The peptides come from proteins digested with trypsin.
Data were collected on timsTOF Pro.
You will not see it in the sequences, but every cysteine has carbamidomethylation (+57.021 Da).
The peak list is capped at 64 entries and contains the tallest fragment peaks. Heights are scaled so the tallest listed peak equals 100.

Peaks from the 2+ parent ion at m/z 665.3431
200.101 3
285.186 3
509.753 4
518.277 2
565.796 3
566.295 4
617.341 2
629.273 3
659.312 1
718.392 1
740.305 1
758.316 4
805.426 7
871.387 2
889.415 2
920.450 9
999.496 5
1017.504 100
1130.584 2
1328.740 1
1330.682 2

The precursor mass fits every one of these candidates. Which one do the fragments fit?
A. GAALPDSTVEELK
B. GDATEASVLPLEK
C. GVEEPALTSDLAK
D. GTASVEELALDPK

A.

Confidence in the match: firm
Matched peaks:
200.10,b3
518.28,y4
565.80,y10^2
617.34,y5
629.27,int(PDSTVE)
718.39,y6
805.43,y7
920.45,y8
999.50,y9-H2O
1017.50,y9
1130.58,y10